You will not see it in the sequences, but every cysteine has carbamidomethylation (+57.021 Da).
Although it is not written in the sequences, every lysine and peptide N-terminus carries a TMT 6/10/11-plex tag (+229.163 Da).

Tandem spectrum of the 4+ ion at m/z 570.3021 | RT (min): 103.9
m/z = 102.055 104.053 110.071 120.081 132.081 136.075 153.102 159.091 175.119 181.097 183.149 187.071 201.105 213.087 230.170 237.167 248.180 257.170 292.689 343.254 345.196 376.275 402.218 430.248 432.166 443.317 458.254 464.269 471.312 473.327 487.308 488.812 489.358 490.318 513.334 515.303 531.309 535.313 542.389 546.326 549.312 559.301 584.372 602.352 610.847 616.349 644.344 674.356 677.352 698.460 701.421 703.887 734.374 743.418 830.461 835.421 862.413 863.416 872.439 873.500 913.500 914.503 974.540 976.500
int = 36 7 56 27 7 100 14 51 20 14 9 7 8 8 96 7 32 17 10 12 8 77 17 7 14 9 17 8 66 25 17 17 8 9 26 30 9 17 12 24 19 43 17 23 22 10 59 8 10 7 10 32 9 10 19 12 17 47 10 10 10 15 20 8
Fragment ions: 102.055 is imm(E), 104.053 is imm(M), 159.091 is imm(W), 230.170 is intact tag, 345.196 is b1, 376.275 is y1, 402.218 is b2, 487.308 is a3, 488.812 is y4++, 490.318 is y2, 515.303 is b3, 546.326 is y5++, 610.847 is y6++, 616.349 is a4, 644.344 is b4, 703.887 is y7++, 872.439 is b6
Possible peptides:
- DGIEPMWEDEKNK	very high
Calculated monoisotopic mass: 2277.1920 Da; Explained intensity: 37%; Cleavages seen: 10 of 12; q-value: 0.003; Source protein: Eukaryotic translation initiation factor 4E (Eif4e, P63073); Species: Mus musculus

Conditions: Species: Mus musculus. Recorded for this sample: material: primary lung fibroblasts; tmt channels: control, hypoosmotic, hyperosmotic, low temperature, high temperature (duplicates) mixed in one run. Proteins were subjected to digestion with trypsin. Instrument and fragmentation method: Q Exactive, HCD.